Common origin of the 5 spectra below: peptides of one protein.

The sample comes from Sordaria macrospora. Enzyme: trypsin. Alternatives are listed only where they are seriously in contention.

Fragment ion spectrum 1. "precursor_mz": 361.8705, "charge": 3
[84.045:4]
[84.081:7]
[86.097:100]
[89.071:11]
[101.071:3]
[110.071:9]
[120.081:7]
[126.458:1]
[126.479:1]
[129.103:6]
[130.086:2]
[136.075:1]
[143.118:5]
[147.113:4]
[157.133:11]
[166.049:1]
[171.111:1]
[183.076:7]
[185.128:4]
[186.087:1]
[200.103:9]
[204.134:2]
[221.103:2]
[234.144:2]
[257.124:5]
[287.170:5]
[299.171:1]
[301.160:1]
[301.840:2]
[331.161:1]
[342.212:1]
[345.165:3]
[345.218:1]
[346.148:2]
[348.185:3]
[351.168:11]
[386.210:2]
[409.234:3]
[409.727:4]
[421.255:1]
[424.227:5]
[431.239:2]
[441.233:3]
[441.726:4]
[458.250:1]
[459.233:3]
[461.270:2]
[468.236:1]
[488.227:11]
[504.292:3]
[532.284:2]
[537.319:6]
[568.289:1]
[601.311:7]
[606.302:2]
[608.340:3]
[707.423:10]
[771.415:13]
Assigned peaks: 147.11 = y_1 +K, 204.13 = y_2 +G, 351.17 = y_3 +M(+15.99), 488.23 = y_4 +H, 601.31 = y_5 +L, 301.16 = y_5++, 771.42 = y_7 +GL, 386.21 = y_7++, 185.13 = b_2 +IA, 129.10 = y_1-H2O, 130.09 = y_1-NH3, 287.17 = y_3-CH4SO, 424.23 = y_4-CH4SO, 707.42 = y_7-CH4SO, 441.73 = y_8-NH3++, 157.13 = a_2, 143.12 = internal GL-CO, 171.11 = internal GL, 186.09 = internal QG, 200.10 = internal AQ, 257.12 = internal AQG, 299.17 = internal QGL, 421.26 = internal GLLH, 84.05 = imm Q-NH3, 84.08 = imm K-NH3, 86.10 = imm L/I, 101.07 = imm Q, 110.07 = imm H
Possible identities:
  IAQGLLHM(+15.99)GK (99%)

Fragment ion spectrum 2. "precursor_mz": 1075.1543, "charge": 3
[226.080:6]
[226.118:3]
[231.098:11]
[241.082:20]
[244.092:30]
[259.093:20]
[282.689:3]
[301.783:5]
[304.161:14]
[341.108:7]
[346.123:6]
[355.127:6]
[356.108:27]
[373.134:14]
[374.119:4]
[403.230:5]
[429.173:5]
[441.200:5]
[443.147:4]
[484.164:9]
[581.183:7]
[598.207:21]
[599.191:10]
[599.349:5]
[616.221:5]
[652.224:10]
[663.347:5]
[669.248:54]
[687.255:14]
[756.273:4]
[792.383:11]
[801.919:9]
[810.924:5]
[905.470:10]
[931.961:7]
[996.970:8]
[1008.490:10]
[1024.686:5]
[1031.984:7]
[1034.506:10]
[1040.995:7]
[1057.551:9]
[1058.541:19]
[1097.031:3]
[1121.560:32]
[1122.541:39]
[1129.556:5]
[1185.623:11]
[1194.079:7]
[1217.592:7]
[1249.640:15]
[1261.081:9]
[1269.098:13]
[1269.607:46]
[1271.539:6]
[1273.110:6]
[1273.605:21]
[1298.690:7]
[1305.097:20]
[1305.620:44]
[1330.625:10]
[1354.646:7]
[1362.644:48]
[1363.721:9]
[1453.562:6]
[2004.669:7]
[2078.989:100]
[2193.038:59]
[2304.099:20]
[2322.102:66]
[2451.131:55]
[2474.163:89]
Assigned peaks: 304.16 = y_2 +ER, 403.23 = y_3 +V, 663.35 = y_5 +M(+15.99)L, 792.38 = y_6 +E, 905.47 = y_7 +L, 1034.51 = y_8 +E, 1121.56 = y_9 +S, 1249.64 = y_10 +K, 931.96 = y_15++, 2078.99 = y_17 +SE, 1269.10 = y_21++, 259.09 = b_2 +EE, 374.12 = b_3 +D, 616.22 = b_5 +QN, 687.26 = b_6 +A, 599.35 = y_5-CH4SO, 1057.55 = y_9-CH4SO, 2304.10 = y_19-NH3, 241.08 = b_2-H2O, 356.11 = b_3-H2O, 484.16 = b_4-H2O, 598.21 = b_5-H2O, 599.19 = b_5-NH3, 669.25 = b_6-H2O, 756.27 = b_7-H2O, 231.10 = a_2, 346.12 = a_3, 355.13 = internal EDQ-H2O, 373.13 = internal EDQ, 429.17 = internal DQNA
Possible identities:
  EEDQNASEELSEEDQQLKSELEM(+15.99)LVER (99%)

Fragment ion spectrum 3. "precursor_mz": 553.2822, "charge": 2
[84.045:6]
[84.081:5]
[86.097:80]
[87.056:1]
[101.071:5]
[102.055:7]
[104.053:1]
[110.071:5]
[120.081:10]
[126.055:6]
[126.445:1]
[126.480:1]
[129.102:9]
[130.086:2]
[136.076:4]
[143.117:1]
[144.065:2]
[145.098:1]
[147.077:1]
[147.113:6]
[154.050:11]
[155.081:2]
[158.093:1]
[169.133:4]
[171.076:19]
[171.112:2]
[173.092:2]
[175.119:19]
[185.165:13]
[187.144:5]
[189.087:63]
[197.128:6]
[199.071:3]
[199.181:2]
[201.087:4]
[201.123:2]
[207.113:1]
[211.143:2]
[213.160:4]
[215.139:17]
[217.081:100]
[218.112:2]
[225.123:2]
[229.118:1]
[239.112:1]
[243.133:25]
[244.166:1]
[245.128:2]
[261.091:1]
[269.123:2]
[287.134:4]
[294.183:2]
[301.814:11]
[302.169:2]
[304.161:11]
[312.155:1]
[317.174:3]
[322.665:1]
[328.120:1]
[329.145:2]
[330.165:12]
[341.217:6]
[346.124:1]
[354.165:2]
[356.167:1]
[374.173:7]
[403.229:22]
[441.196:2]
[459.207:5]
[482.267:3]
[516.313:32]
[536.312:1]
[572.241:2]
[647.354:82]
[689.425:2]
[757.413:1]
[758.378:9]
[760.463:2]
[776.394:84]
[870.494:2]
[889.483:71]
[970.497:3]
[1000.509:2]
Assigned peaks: 175.12 = y_1 +R, 304.16 = y_2 +E, 403.23 = y_3 +V, 516.31 = y_4 +L, 647.35 = y_5 +M, 776.39 = y_6 +E, 889.48 = y_7 +L, 217.08 = b_2 +SE, 330.17 = b_3 +L, 459.21 = b_4 +E, 158.09 = y_1-NH3, 287.13 = y_2-NH3, 758.38 = y_6-H2O, 1000.51 = y_8-H2O, 199.07 = b_2-H2O, 312.16 = b_3-H2O, 441.20 = b_4-H2O, 572.24 = b_5-H2O, 189.09 = a_2, 302.17 = a_3, 185.17 = internal LV-CO, 201.12 = internal VE-CO, 213.16 = internal LV, 215.14 = internal EL-CO, 225.12 = internal EL-H2O, 229.12 = internal VE, 243.13 = internal EL, 261.09 = internal EM, 374.17 = internal LEM, 84.05 = imm E-H2O, 86.10 = imm L/I, 102.06 = imm E, 104.05 = imm M
Possible identities:
  SELEMLVER (99%)

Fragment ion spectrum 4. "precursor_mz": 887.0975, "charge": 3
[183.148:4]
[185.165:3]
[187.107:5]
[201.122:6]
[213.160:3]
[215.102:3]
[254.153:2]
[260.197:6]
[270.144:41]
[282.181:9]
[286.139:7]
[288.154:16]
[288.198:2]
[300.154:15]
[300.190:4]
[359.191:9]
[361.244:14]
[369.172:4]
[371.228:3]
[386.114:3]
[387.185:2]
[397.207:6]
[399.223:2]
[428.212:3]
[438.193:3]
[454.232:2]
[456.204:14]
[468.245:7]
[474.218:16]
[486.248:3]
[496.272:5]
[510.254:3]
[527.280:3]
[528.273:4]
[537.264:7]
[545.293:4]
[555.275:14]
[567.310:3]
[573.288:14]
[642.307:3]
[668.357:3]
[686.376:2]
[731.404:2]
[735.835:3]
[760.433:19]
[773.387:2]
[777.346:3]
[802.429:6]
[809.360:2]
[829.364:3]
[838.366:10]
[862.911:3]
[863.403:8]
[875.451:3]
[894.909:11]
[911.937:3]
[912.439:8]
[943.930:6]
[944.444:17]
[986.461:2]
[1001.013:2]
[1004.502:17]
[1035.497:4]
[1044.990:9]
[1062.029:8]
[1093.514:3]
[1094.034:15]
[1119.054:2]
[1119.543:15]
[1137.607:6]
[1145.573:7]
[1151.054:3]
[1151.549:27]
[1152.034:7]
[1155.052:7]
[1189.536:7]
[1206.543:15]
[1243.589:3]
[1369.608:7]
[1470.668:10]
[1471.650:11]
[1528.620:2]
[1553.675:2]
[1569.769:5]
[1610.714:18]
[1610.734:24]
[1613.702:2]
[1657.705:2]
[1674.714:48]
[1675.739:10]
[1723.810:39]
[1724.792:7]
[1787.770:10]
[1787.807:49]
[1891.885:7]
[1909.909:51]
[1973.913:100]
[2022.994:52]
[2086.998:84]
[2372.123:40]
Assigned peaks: 260.20 = y_2 +LK, 361.24 = y_3 +T, 760.43 = y_6 +RQD, 875.45 = y_7 +D, 1004.50 = y_8 +E, 1119.54 = y_9 +D, 1206.54 = y_10 +S, 1369.61 = y_11 +Y, 1470.67 = y_12 +T, 735.84 = y_12++, 809.36 = y_13++ +M(+15.99), 1674.71 = y_14 +G, 1787.81 = y_15 +I, 943.93 = y_16++ +V, 1973.91 = y_17 +S, 2087.00 = y_18 +L, 1151.05 = y_20++ +DV, 2372.12 = y_21 +A, 288.15 = b_3 +SSL, 359.19 = b_4 +A, 474.22 = b_5 +D, 573.29 = b_6 +V, 686.38 = b_7 +L, 1189.54 = y_10-NH3, 1610.73 = y_14-CH4SO, 1657.71 = y_14-NH3, 829.36 = y_14-NH3++, 1723.81 = y_15-CH4SO, 911.94 = y_16-CH4SO++, 1909.91 = y_17-CH4SO, 2022.99 = y_18-CH4SO, 1035.50 = y_18-NH3++, 1119.05 = y_20-CH4SO++, 270.14 = b_3-H2O, 456.20 = b_5-H2O, 555.28 = b_6-H2O, 668.36 = b_7-H2O, 545.29 = a_6, 185.17 = internal VL-CO, 187.11 = internal SV, 201.12 = internal SL, 213.16 = internal VL, 215.10 = internal DV, 282.18 = internal VLS-H2O, 286.14 = internal ADV, 300.15 = internal LAD, 300.19 = internal VLS, 387.19 = internal SLAD, 399.22 = internal LADV
Possible identities:
  SSLADVLSVIGM(+15.99)TYSDEDRQDTLK (99%)

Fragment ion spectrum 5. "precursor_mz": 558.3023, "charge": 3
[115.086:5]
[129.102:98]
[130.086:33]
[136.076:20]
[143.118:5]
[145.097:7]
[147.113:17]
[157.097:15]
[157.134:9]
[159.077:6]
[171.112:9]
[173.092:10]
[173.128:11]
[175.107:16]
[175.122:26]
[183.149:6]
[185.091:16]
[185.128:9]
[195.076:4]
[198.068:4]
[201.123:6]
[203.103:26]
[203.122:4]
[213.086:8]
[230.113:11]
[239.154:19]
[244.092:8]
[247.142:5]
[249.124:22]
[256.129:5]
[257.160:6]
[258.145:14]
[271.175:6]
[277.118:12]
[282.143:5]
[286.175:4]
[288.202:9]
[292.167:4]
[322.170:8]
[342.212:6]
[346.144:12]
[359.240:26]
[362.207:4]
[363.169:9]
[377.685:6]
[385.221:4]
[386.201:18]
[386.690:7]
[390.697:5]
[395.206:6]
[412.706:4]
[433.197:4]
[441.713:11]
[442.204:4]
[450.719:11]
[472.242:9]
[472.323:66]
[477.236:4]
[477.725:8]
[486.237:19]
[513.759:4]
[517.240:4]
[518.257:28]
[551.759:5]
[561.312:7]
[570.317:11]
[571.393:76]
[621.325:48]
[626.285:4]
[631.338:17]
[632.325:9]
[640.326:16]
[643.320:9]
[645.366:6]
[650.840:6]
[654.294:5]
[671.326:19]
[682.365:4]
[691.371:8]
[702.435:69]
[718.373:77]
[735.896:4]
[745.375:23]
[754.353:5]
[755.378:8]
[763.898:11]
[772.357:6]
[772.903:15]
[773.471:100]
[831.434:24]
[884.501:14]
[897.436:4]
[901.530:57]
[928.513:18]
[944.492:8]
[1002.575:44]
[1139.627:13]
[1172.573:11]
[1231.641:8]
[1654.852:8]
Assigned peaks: 288.20 = y_2 +IR, 359.24 = y_3 +A, 472.32 = y_4 +L, 571.39 = y_5 +V, 702.44 = y_6 +M, 773.47 = y_7 +A, 901.53 = y_8 +Q, 1002.58 = y_9 +T, 1139.63 = y_10 +H, 570.32 = y_10++, 691.37 = y_12++ +NQ, 772.90 = y_13++ +Y, 292.17 = b_2 +KY, 671.33 = b_5 +NQH, 386.69 = b_6++ +T, 450.72 = b_7++ +Q, 486.24 = b_8++ +A, 551.76 = b_9++ +M, 271.18 = y_2-NH3, 342.21 = y_3-NH3, 884.50 = y_8-NH3, 561.31 = y_10-H2O++, 682.37 = y_12-H2O++, 763.90 = y_13-H2O++, 517.24 = b_4-NH3, 654.29 = b_5-NH3, 377.69 = b_6-H2O++, 441.71 = b_7-H2O++, 442.20 = b_7-NH3++, 477.24 = b_8-H2O++, 477.73 = b_8-NH3++, 157.13 = internal LA-CO, 185.13 = internal LA, 230.11 = internal TQ, 136.08 = imm Y
Possible identities:
  KYNQHTQAMVLAIR (99%)
Apparently also in the isolation window: TTAVKDEPLSLDQQK (3+, m/z 558.30): 147.11 = y_1, 203.10 = b_2, 518.26 = y_4, 631.34 = y_5, 718.37 = y_6, 745.38 = b_7, 928.51 = y_8, 1172.57 = y_10

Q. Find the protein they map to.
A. 26S proteasome regulatory subunit RPN1 (SMACR_04798, A0A8S9A7L0).

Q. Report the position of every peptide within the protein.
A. EEDQNASEELSEEDQQLKSELEMLVER (39-65), SELEMLVER (57-65), SSLADVLSVIGMTYSDEDRQDTLK (123-146), KYNQHTQAMVLAIR (262-275), IAQGLLHMGK (756-765).

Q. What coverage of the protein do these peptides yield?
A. The protein has 902 residues and they cover 75 of them (8%).